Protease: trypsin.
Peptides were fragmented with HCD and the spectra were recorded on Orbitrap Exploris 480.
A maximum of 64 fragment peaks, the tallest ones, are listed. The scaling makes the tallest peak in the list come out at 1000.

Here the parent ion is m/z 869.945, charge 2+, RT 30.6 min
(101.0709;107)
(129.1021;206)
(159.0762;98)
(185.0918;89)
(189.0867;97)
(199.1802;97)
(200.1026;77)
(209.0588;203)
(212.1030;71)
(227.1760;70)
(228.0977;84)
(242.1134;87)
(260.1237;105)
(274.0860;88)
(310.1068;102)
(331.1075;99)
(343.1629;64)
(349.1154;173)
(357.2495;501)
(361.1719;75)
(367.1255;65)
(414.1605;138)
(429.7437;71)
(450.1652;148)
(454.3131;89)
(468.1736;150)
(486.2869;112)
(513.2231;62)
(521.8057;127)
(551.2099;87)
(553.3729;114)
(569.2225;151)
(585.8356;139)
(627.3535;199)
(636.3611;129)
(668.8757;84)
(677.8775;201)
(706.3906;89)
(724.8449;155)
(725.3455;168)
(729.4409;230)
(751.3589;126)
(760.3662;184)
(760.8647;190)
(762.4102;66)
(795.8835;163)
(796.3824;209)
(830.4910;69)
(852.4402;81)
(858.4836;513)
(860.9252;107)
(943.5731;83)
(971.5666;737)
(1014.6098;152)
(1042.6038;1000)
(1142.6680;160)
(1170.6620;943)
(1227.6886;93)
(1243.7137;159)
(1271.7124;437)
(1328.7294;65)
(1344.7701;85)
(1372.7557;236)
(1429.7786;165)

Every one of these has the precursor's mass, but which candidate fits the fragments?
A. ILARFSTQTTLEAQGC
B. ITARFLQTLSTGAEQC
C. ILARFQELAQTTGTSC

ILARFQELAQTTGTSC (C).

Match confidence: confident, 99%
Fragment ions: 101.0709 (imm. Q), 159.0762 (internal TG), 189.0867 (internal TS), 199.1802 (a2), 200.1026 (internal AQ), 209.0588 (y2), 227.1760 (b2), 242.1134 (internal TTG-H2O), 260.1237 (internal TTG), 310.1068 (y3), 349.1154 (y4-H2O), 361.1719 (internal TTGT), 367.1255 (y4), 450.1652 (y5-H2O), 454.3131 (b4), 468.1736 (y5), 486.2869 (b8 2+), 521.8057 (b9 2+), 551.2099 (y6-H2O), 569.2225 (y6), 585.8356 (b10 2+), 627.3535 (b11-H2O 2+), 636.3611 (b11 2+), 677.8775 (b12-H2O 2+), 706.3906 (b13-H2O 2+), 729.4409 (b6), 830.4910 (a7), 858.4836 (b7), 943.5731 (a8), 971.5666 (b8), 1014.6098 (a9), 1042.6038 (b9), 1142.6680 (a10), 1170.6620 (b10), 1243.7137 (a11), 1271.7124 (b11), 1344.7701 (a12), 1372.7557 (b12), 1429.7786 (b13)